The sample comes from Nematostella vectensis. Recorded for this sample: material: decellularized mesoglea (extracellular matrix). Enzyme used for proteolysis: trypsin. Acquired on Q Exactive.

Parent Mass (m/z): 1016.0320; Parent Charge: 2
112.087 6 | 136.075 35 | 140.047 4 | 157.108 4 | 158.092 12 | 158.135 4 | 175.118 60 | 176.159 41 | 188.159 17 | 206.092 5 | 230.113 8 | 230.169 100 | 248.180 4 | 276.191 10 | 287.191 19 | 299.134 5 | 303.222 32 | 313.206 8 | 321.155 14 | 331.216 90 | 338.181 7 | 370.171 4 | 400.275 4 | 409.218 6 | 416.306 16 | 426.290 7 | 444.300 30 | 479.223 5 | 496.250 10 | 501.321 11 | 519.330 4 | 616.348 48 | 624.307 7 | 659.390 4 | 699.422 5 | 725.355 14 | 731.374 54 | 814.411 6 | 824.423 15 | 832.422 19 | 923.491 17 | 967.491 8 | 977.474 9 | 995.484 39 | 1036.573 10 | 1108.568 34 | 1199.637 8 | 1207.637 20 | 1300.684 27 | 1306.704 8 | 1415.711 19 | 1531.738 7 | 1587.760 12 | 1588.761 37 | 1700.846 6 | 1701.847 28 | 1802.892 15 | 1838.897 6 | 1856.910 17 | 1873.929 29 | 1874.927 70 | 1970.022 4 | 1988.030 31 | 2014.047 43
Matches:
- (+229.16)-TIGDDTYIVVTQSAYR [high, 99%]
PTMs: a TMT 6/10/11-plex tag on the N-terminus
Chemical formula: C87[13C]4H144N21[15N]O30
Calculated monoisotopic mass: 2030.0523 Da
Precursor mass error: -1.4 ppm
Matched intensity: 66%
Backbone bonds with an ion: 15 of 15
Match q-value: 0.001
Peptide ends: one end was not made by the enzyme
Assigned peaks: 112.087 = imm. R-NH3, 136.075 = imm. Y, 157.108 = y1-H2O, 158.092 = y1-NH3, 175.118 = y1, 230.113 = int. TQ, 230.169 = cleaved tag, 303.222 = a1, 321.155 = y2-NH3, 331.216 = b1, 338.181 = y2, 409.218 = y3, 416.306 = a2, 426.290 = b2-H2O, 444.300 = b2, 479.223 = y4-NH3, 496.250 = y4, 501.321 = b3, 616.348 = b4, 624.307 = y5, 725.355 = y6, 731.374 = b5, 814.411 = b6-H2O, 824.423 = y7, 832.422 = b6, 923.491 = y8, 967.491 = a7, 977.474 = b7-H2O, 995.484 = b7, 1036.573 = y9, 1108.568 = b8, 1199.637 = y10, 1207.637 = b9, 1300.684 = y11, 1306.704 = b10, 1415.711 = y12, 1587.760 = y14, 1700.846 = y15